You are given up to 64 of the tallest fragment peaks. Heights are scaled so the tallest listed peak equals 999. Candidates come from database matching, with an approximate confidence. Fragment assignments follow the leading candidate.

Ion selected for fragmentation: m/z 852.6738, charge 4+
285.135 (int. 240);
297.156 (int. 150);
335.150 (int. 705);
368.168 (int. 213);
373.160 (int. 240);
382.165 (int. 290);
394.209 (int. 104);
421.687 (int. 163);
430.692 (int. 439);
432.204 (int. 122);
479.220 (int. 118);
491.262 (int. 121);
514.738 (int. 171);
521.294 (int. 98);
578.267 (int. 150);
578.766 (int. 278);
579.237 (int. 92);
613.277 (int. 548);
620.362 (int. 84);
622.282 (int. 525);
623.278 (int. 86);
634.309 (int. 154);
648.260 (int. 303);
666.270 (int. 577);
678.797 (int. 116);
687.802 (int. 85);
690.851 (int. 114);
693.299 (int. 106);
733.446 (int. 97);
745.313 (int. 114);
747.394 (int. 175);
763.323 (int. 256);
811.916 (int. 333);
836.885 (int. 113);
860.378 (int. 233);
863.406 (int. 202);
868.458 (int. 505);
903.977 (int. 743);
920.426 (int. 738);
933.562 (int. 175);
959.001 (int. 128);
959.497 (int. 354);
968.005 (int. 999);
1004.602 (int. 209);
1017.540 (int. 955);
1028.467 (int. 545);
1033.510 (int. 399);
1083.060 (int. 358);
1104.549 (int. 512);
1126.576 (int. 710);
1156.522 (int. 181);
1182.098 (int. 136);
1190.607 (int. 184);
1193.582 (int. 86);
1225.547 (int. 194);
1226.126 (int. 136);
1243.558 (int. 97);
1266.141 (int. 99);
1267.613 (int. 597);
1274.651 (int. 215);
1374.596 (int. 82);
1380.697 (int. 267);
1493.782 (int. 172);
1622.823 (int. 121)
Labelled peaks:
* 335.15 = y2 +C[Carbamidomethyl]R
* 578.27 = y4 +KD
* 693.30 = y5 +D
* 863.41 = y7 +GL
* 920.43 = y8 +G
* 1033.51 = y9 +L
* 1104.55 = y10 +A
* 1267.61 = y11 +Y
* 634.31 = y11++
* 1380.70 = y12 +L
* 690.85 = y12++
* 1493.78 = y13 +L
* 747.39 = y13++
* 1622.82 = y14 +E
* 811.92 = y14++
* 868.46 = y15++ +L
* 903.98 = y16++ +A
* 968.01 = y17++ +Q
* 1017.54 = y18++ +V
* 1083.06 = y19++ +M
* 1126.58 = y20++ +S
* 1190.61 = y21++ +Q
* 1226.13 = y22++ +A
* 1274.65 = y23++ +P
* 285.14 = b2 +FH
* 432.20 = b3 +F
* 579.24 = b4 +M[Oxidation]
* 666.27 = b5 +S
* 763.32 = b6 +P
* 382.17 = b6++
* 860.38 = b7 +P
* 430.69 = b7++
* 479.22 = b8++ +P
* 1028.47 = b9 +A
* 514.74 = b9++
* 1156.52 = b10 +Q
* 578.77 = b10++
* 1243.56 = b11 +S
* 622.28 = b11++
* 1374.60 = b12 +M
* 687.80 = b12++
* 836.89 = b15++ +VQA
* 959.00 = y17-H2O++
* 959.50 = y17-NH3++
* 1182.10 = y21-NH3++
* 1266.14 = y23-NH3++
* 648.26 = b5-H2O
* 745.31 = b6-H2O
* 373.16 = b6-H2O++
* 421.69 = b7-H2O++
* 1225.55 = b11-H2O
* 613.28 = b11-H2O++
* 678.80 = b12-H2O++
* 297.16 = PAQ internal
* 394.21 = PPAQ internal
* 491.26 = PPPAQ internal
Proposed sequence: FHFM[Oxidation]SPPPAQSMVQALELLYALGGLDKDC[Carbamidomethyl]R (prob. 99%)
Modified residues: oxidation on M4 and carbamidomethylation on C29
Elemental formula: C152H235N39O44S3
Monoisotopic mass: 3406.6512 Da
Precursor error: +4.4 ppm
Share of listed intensity explained: 94%
Residues the ladder does not order: F1-H2, G24-L25, K27-D28, C29-R30

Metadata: The specimen is from Homo sapiens. The sample: strain: HEK293T; material: cells; treatment: MAGED2 R446C bait; genotype: MAGED2 R446C. The peptides come from proteins digested with trypsin. Fragmentation mode: HCD.